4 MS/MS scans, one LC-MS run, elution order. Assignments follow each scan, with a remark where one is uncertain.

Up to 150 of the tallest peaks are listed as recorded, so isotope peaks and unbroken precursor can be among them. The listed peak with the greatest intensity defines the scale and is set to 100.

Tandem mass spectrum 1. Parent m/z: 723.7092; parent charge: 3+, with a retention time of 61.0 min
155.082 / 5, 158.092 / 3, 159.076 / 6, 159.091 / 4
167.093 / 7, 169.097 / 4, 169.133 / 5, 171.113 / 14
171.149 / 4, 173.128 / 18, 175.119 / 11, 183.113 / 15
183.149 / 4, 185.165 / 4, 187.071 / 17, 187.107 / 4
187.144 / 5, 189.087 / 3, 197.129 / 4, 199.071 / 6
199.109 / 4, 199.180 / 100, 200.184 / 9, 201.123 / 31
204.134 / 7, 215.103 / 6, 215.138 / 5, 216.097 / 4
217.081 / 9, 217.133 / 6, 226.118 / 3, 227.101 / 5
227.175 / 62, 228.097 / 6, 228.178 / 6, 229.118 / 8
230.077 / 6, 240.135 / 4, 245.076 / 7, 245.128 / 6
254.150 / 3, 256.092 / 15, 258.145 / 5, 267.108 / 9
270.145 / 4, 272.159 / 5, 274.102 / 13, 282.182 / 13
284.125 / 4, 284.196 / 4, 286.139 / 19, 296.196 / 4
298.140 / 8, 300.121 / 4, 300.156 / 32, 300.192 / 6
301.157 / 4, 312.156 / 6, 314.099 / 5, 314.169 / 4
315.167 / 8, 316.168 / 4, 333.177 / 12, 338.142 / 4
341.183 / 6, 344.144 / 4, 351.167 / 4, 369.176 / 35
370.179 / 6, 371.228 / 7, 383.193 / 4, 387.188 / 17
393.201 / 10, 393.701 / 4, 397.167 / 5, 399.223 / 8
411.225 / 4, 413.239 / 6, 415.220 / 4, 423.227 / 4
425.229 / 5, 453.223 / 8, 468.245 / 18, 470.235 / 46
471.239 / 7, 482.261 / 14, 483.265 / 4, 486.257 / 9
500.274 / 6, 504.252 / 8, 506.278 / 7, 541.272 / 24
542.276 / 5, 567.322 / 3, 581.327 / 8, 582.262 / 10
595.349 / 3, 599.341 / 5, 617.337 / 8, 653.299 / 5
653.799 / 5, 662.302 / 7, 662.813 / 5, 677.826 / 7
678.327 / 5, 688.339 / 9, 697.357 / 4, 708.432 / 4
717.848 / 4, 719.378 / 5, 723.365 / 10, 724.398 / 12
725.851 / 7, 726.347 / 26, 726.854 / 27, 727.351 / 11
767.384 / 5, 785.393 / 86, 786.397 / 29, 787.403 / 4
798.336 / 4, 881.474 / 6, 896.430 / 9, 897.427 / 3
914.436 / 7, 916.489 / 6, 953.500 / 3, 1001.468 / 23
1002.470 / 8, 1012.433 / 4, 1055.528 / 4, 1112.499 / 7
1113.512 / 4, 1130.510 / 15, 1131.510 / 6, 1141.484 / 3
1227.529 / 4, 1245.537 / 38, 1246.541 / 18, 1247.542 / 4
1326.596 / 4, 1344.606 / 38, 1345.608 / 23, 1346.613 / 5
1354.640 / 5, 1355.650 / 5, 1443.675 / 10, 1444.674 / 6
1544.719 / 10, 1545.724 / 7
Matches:
- ILIGEVTVVDESEPFAHEK(+57.02) (low, 55%)
- ILIGEVTVVDESEPFAHE(+57.02)K (very low, 15%)
Localization is not certain.
Annotation for the first candidate: 199.18 (a2) | 785.39 (y6) | 227.18 (b2) | 470.24 (y3) | 1245.54 (y10) | 1344.61 (y11) | 300.16 (IGE internal) | 201.12 (VT internal) | 786.40 (y6 isotope) | 541.27 (y4) | 1001.47 (y8) | 1345.61 (y11 isotope) | 286.14 (GEV internal) | 173.13 (VT-CO internal) | 1246.54 (y10 isotope) | 387.19 (GEVT internal) | 187.07 (GE internal) | 183.11 (VT-H2O internal) | 1130.51 (y9) | 171.11 (IG internal) | 282.18 (VTV-H2O internal) | 333.18 (y2) | 393.20 (y6++) | 1544.72 (y13) | 1443.68 (y12) | 217.08 (ES internal) | 688.34 (y5) | 267.11 (HE internal) | 896.43 (y7-H2O) | 200.18 (a2 isotope) | 229.12 (EV internal) | 399.22 (IGEV internal) | 453.22 (PFAH internal) | 315.17 (y2-H2O) | 1002.47 (y8 isotope) | 471.24 (y3 isotope) | 1545.72 (y13 isotope) | 245.08 (DE internal) | 914.44 (y7) | 1112.50 (y9-H2O) | 204.13 (y1) | 167.09 (y2++) | 215.10 (VD internal) | 1131.51 (y9 isotope) | 159.08 (GE-CO internal) | 245.13 (PF internal) | 1444.67 (y12 isotope) | 199.07 (ES-H2O internal) | 217.13 (PF-CO internal) | 228.18 (b2 isotope) | 413.24 (LIGE internal) | 300.19 (VTV internal) | 542.28 (y4 isotope) | 1346.61 (y11 2nd isotope) | 227.10 (EP internal) | 767.38 (y6-H2O) | 1247.54 (y10 2nd isotope) | 316.17 (PFA internal) | 1227.53 (y10-H2O) | 344.14 (VDE internal) | 708.43 (b7-H2O) | 787.40 (y6 2nd isotope) | 1326.60 (y11-H2O) | 415.22 (TVVD internal) | 301.16 (IGE internal isotope) | 284.20 (LIG internal) | 314.17 (VVD internal) | 199.11 (EP-CO internal) | 393.70 (y6++ isotope) | 1113.51 (y9-H2O isotope) | 187.11 (y1-NH3) | 897.43 (y7-H2O isotope) | 189.09 (ES-CO internal)

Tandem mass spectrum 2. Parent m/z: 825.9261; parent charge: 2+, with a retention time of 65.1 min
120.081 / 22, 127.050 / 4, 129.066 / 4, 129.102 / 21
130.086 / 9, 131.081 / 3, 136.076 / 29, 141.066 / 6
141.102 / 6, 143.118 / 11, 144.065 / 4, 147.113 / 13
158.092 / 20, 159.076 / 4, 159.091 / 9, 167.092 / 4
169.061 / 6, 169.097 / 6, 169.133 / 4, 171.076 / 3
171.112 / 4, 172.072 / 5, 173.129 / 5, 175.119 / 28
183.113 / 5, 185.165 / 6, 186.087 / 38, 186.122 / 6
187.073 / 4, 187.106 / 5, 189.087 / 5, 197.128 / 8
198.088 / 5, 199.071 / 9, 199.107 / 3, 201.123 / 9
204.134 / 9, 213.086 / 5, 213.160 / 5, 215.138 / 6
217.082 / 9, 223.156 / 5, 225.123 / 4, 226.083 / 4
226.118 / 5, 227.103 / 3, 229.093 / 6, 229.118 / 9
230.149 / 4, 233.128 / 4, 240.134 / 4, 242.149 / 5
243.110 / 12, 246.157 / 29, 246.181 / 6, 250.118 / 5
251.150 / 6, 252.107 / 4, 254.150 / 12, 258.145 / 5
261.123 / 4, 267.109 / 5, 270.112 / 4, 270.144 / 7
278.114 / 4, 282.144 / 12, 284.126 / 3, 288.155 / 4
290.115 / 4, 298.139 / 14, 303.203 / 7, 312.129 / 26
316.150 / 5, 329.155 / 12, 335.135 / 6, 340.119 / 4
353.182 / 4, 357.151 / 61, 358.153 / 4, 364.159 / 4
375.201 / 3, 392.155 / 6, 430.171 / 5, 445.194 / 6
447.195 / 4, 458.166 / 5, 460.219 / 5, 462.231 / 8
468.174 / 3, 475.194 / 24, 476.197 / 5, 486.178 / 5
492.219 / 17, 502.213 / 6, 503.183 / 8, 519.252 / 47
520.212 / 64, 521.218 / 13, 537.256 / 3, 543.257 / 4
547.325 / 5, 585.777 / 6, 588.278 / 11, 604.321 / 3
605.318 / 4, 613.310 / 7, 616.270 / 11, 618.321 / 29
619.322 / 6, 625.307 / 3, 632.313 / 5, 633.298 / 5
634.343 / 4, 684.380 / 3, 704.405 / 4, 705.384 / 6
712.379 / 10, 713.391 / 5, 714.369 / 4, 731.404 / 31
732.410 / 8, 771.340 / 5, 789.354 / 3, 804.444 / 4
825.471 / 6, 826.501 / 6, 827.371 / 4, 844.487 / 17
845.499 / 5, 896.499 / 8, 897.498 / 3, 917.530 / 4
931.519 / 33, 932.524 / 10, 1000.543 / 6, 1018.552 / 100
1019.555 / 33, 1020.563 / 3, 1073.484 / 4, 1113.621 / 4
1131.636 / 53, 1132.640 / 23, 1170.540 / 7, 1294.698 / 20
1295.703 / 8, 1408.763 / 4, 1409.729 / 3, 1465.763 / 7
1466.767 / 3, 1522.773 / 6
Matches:
- (+57.02)-AGGNYLSSLLVGSEAR (high, 85%)
Mass error: +0.2 ppm | Bond coverage: 15 of 15 | Order taken from the database: none
Annotation: 1018.55 (y10) | 520.21 (b5) | 357.15 (b4) | 1131.64 (y11) | 519.25 (y5) | 186.09 (b2) | 1019.56 (y10 isotope) | 931.52 (y9) | 731.40 (y7) | 246.16 (y2) | 136.08 (immonium Y) | 618.32 (y6) | 175.12 (y1) | 1132.64 (y11 isotope) | 1294.70 (y12) | 158.09 (a2) | 492.22 (a5) | 844.49 (y8) | 521.22 (b5 isotope) | 243.11 (b3) | 329.16 (a4) | 616.27 (b6-NH3) | 932.52 (y9 isotope) | 201.12 (LS internal) | 199.07 (SE-H2O internal) | 217.08 (SE internal) | 732.41 (y7 isotope) | 1295.70 (y12 isotope) | 503.18 (b5-NH3) | 462.23 (y4) | 270.14 (LSS-H2O internal) | 1465.76 (y14) | 1000.54 (y10-H2O) | 185.17 (LV-CO internal) | 229.09 (GGN internal) | 619.32 (y6 isotope) | 335.14 (GNY internal) | 392.16 (GGNY internal) | 1522.77 (y15) | 213.16 (LV internal) | 189.09 (SE-CO internal) | 633.30 (b6) | 250.12 (NY-CO internal) | 183.11 (LS-H2O internal) | 172.07 (GN internal) | 173.13 (LS-CO internal) | 1113.62 (y11-H2O) | 278.11 (NY internal) | 288.16 (LSS internal) | 129.07 (b1) | 358.15 (b4 isotope) | 789.35 (b8-H2O) | 375.20 (y3) | 1466.77 (y14 isotope) | 1020.56 (y10 2nd isotope)

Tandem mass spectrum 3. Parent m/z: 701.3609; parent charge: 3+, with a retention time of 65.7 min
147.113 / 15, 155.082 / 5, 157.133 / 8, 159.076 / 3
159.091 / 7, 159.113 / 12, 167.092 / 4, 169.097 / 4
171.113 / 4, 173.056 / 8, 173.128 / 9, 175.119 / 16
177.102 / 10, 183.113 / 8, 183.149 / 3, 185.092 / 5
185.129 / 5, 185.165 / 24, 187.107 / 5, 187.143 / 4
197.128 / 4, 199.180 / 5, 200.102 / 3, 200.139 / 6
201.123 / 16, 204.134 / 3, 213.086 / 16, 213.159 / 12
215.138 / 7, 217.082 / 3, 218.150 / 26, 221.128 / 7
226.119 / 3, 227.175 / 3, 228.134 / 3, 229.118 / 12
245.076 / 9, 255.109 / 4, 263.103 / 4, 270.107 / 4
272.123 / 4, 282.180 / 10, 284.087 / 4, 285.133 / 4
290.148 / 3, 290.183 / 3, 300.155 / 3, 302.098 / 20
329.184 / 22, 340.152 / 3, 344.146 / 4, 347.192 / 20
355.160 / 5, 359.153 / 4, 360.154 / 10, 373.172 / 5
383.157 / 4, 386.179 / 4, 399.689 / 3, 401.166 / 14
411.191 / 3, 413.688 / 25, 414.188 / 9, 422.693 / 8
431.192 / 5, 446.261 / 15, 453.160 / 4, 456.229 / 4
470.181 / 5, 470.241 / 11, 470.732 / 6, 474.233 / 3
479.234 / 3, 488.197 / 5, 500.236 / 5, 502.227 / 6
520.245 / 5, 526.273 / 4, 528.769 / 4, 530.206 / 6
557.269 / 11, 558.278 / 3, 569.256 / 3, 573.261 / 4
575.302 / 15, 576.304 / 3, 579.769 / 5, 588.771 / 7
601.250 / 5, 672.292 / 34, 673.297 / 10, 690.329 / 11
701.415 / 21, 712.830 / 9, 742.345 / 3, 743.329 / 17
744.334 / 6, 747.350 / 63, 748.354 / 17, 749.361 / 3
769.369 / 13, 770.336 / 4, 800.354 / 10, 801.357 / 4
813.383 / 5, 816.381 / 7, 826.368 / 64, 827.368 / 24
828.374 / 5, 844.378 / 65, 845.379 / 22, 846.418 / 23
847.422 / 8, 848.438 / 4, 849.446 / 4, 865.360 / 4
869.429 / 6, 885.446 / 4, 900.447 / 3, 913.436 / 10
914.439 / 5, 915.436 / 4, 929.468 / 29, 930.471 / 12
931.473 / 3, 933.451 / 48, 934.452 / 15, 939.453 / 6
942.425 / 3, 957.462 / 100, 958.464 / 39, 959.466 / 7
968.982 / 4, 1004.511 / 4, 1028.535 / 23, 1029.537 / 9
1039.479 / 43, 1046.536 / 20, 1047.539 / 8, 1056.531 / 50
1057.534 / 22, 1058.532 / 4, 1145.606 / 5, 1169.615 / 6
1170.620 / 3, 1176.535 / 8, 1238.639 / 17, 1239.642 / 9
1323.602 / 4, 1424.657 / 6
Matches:
- (+57.02)-DRVEDATLVLSVGDEVEAK (low, 50%)
- DRVE(+57.02)DATLVLSVGDEVEAK (very low, 15%)
- D(+57.02)RVEDATLVLSVGDEVEAK (very low, 5%)
Localization is not certain.
Annotation for the first candidate: 957.46 (b8) | 844.38 (b7) | 826.37 (b7-H2O) | 747.35 (y7) | 1056.53 (b9) | 933.45 (y9) | 958.46 (b8 isotope) | 672.29 (b5) | 929.47 (a8) | 218.15 (y2) | 413.69 (b7-H2O++) | 185.17 (LV-CO internal) | 827.37 (b7-H2O isotope) | 1028.54 (a9) | 846.42 (y8) | 329.18 (y3-H2O) | 1057.53 (b9 isotope) | 845.38 (b7 isotope) | 1046.54 (y10) | 302.10 (GDE internal) | 347.19 (y3) | 1238.64 (b11-H2O) | 748.35 (y7 isotope) | 743.33 (b6) | 201.12 (y2-NH3) | 934.45 (y9 isotope) | 575.30 (y5) | 147.11 (y1) | 446.26 (y4) | 401.17 (VGDE internal) | 213.16 (LV internal) | 229.12 (VE internal) | 930.47 (a8 isotope) | 159.11 (SV-CO internal) | 557.27 (b4) | 690.33 (y6) | 673.30 (b5 isotope) | 1239.64 (b11-H2O isotope) | 245.08 (ED internal) | 1029.54 (a9 isotope) | 414.19 (b7-H2O++ isotope) | 422.69 (b7++) | 1047.54 (y10 isotope) | 173.06 (b1) | 847.42 (y8 isotope) | 215.14 (TL internal) | 959.47 (b8 2nd isotope) | 816.38 (a7) | 869.43 (b16-H2O++) | 744.33 (b6 isotope) | 200.14 (y2-H2O) | 1169.62 (b10) | 939.45 (b8-H2O) | 187.11 (SV internal) | 1145.61 (y11) | 828.37 (b7-H2O 2nd isotope) | 344.15 (VED internal) | 169.10 (SV-H2O internal) | 187.14 (TL-CO internal) | 197.13 (TL-H2O internal) | 272.12 (VGD internal) | 359.15 (SVGD internal) | 528.77 (b9++) | 284.09 (GDE-H2O internal) | 1058.53 (b9 2nd isotope) | 749.36 (y7 2nd isotope) | 217.08 (ED-CO internal) | 558.28 (b4 isotope) | 479.23 (b8++) | 576.30 (y5 isotope) | 300.16 (VEA internal) | 931.47 (a8 2nd isotope) | 1170.62 (b10 isotope)

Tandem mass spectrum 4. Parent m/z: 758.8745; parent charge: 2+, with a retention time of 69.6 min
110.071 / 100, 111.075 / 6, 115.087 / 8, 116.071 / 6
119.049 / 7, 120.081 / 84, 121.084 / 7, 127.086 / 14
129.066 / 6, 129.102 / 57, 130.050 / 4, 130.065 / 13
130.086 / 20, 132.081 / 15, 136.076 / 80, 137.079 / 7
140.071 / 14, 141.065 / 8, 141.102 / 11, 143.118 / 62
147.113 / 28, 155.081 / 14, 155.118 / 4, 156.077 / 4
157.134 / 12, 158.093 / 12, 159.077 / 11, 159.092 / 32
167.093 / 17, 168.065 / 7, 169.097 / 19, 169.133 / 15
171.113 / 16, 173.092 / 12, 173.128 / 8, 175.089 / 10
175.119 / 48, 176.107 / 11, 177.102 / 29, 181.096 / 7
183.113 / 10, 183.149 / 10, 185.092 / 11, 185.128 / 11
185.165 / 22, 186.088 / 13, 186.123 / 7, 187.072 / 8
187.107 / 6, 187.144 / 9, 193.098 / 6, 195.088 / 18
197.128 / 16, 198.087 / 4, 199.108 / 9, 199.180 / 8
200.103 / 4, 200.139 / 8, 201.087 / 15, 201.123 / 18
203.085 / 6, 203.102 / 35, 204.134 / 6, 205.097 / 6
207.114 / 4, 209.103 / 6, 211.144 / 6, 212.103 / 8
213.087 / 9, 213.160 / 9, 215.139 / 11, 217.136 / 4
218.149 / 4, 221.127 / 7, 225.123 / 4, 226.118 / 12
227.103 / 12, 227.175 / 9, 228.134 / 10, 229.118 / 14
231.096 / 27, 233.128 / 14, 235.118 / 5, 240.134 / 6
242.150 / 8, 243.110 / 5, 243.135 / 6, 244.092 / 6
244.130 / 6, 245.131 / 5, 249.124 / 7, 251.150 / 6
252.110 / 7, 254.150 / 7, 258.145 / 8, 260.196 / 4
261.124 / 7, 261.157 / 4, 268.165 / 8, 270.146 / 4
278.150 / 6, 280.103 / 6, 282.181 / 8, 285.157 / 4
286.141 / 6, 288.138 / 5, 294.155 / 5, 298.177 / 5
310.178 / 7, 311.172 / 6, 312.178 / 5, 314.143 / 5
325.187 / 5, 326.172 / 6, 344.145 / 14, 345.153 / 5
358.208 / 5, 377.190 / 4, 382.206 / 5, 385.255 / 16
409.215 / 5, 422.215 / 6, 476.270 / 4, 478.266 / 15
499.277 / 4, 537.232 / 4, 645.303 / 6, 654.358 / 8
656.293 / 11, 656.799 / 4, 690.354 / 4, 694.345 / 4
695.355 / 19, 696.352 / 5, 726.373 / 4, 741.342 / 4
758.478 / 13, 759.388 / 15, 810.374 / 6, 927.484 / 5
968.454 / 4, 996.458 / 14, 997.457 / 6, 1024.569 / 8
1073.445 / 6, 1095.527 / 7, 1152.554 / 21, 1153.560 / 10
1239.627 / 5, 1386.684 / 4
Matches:
- (+57.02)-LGHGVWDLMFER (moderate, 65%)
Annotation: 110.07 (immonium H) | 120.08 (immonium F) | 143.12 (a1) | 175.12 (y1) | 159.09 (immonium W) | 1152.55 (y9) | 695.36 (y5) | 171.11 (b1) | 996.46 (y7) | 158.09 (y1-NH3) | 1153.56 (y9 isotope) | 228.13 (b2) | 200.14 (a2) | 1095.53 (y8) | 121.08 (immonium F isotope) | 252.11 (GHG internal) | 810.37 (y6) | 645.30 (y10++) | 997.46 (y7 isotope) | 422.22 (b4) | 111.08 (immonium H isotope) | 294.16 (HGV internal) | 696.35 (y5 isotope)

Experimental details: The sample under study is from Escherichia coli. Digested with trypsin. MS2 spectra: HCD, acquired on Q Exactive.